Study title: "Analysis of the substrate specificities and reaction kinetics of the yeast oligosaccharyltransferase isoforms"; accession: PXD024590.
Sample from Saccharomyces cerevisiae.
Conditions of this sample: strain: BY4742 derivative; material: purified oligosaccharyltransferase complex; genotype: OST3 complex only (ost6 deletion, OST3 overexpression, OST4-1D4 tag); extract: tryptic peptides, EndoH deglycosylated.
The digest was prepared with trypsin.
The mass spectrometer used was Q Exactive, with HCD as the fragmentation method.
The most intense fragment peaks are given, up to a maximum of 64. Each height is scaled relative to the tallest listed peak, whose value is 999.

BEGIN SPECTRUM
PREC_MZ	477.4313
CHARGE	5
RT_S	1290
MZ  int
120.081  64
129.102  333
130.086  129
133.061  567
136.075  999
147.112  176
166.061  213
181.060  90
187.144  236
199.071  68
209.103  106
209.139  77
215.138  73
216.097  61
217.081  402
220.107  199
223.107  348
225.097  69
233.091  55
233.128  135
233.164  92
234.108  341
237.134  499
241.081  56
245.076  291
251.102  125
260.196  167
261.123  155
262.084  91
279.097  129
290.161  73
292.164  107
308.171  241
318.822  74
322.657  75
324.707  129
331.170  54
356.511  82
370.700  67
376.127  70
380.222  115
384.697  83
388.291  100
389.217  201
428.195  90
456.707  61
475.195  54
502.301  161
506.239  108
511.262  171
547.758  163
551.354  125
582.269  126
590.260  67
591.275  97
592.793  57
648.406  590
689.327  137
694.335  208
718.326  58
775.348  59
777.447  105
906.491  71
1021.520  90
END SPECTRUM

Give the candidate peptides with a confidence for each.
  VHAVHSHADGTSYDEEPYKIK (confidence 0.99)

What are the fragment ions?
129.102: y1-H2O
130.086: y1-NH3
136.075: Imm-Y
147.112: y1
209.103: internal HA
209.139: a2
217.081: internal DE-CO
223.107: internal SY-CO
225.097: internal HS
233.091: internal SY-H2O
233.128: internal PY-CO
237.134: b2
245.076: internal DE
251.102: internal SY
260.196: y2
261.123: internal PY
279.097: internal YD
290.161: b3-H2O
292.164: internal YK
308.171: b3
318.822: b9+++
324.707: y5++
380.222: y6-H2O++
384.697: b7++
388.291: y3
389.217: internal PYK
502.301: internal PYKI
506.239: b10++
511.262: y8++
547.758: b11-H2O++
551.354: y4
591.275: b12-H2O++
592.793: y9++
648.406: y5
777.447: y6
906.491: y7
1021.520: y8

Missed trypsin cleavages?
1, C-terminal to K19.